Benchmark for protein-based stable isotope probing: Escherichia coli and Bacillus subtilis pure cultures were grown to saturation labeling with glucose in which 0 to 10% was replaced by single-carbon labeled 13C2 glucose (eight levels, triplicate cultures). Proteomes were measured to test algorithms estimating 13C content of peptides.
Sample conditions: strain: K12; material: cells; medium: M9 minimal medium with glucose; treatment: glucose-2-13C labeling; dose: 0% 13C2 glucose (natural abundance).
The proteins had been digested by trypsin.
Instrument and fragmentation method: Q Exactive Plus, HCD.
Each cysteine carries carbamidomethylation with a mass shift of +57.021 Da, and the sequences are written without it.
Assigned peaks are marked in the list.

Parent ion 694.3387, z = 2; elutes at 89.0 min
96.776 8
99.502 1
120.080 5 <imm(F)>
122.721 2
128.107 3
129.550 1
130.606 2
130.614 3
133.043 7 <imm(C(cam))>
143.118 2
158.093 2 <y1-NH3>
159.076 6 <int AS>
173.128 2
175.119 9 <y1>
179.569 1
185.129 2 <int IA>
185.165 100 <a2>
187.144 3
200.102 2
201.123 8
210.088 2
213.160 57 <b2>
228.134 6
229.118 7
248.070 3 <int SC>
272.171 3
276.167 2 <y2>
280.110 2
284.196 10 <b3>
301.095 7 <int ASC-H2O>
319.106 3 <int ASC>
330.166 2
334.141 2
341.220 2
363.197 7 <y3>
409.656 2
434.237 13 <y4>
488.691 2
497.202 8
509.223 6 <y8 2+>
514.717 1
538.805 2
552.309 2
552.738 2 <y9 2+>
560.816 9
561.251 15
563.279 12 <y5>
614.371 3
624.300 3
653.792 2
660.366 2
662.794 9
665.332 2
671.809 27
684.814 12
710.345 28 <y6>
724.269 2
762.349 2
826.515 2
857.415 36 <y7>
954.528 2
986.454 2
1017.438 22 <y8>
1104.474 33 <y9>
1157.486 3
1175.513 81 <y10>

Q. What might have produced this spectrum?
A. VIASCFFEASTR
Posterior probability: 99%

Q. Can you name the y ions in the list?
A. y1, y2, y3, y4, y5, y6, y7, y8, y9 and y10.

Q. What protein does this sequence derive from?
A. Aspartate carbamoyltransferase catalytic subunit (pyrB, P0A788, Escherichia coli), residues 44 to 55.